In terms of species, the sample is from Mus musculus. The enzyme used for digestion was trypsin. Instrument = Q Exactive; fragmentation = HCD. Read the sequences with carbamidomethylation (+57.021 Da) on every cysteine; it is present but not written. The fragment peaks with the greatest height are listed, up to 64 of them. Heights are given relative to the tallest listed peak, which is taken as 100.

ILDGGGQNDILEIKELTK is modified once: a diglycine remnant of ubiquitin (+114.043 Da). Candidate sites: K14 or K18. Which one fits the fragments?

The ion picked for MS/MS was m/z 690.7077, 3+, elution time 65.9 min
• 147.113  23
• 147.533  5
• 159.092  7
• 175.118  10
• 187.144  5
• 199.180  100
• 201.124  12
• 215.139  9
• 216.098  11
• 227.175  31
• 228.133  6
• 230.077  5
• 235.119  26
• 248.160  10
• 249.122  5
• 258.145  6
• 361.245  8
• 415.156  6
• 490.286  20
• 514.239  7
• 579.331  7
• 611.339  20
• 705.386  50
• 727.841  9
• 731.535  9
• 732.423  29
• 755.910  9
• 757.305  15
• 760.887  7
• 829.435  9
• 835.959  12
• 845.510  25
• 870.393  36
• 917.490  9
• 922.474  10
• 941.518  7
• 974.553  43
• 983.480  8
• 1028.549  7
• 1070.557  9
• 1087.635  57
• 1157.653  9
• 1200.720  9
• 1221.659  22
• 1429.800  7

K14 accounts for y1 at 147.113, y2 at 248.160 and y4 at 490.286, which K18 cannot do. ILDGGGQNDILEIK[GG]ELTK, with K14 as the site.

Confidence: near certain, 99%
Identified fragments: [(147.113, "y1"), (248.160, "y2"), (361.245, "y3"), (490.286, "y4"), (732.423, "y5"), (845.510, "y6"), (974.553, "y7"), (1087.635, "y8"), (1200.720, "y9"), (1429.800, "y11"), (922.474, "y16^2"), (227.175, "b2"), (870.393, "b9"), (983.480, "b10"), (199.180, "a2"), (187.144, "internal-LT-28"), (215.139, "internal-LT"), (230.077, "internal-ND"), (415.156, "internal-GQND")]